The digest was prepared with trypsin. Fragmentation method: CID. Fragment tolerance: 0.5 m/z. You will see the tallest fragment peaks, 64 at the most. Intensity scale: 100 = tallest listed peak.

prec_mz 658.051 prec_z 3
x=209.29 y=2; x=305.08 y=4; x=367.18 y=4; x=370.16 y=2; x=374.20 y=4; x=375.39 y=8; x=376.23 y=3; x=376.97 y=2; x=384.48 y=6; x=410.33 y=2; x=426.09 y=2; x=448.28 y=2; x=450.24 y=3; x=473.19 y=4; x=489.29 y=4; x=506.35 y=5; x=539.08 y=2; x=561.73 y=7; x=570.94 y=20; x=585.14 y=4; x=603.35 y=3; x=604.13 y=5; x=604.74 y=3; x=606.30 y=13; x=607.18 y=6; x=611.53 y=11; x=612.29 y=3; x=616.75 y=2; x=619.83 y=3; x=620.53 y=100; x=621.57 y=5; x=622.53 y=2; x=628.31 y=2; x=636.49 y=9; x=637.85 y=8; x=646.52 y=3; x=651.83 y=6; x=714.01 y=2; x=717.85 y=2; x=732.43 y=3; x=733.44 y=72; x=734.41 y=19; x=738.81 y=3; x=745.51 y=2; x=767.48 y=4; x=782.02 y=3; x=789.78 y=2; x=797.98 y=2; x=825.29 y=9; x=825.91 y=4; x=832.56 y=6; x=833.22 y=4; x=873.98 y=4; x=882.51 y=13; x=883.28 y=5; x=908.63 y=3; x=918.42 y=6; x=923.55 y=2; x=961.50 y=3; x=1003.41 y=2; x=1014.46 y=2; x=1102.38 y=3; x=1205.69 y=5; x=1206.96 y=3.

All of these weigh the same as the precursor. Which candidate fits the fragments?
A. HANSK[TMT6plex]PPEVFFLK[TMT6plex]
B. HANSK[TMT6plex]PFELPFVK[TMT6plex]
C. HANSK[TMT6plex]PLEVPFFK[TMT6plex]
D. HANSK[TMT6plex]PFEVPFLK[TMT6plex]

D, HANSK[TMT6plex]PFEVPFLK[TMT6plex]. Per candidate, the matched b and y ions number 15 for A, 16 for B, 13 for C and 20 for D.

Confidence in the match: 99%
Identified fragments: 620.53 -> b9++, 733.44 -> y4, 570.94 -> b8++, 734.41 -> y4 isotope, 606.30 -> y12-H2O+++, 882.51 -> y11++, 611.53 -> b9-H2O++, 636.49 -> y3, 825.29 -> y10++, 832.56 -> y5, 1205.69 -> y8, 506.35 -> b7++, 489.29 -> y2, 305.08 -> b3-H2O, 767.48 -> b5, 367.18 -> y4++, 603.35 -> y8++, 782.02 -> y9++, 961.50 -> y6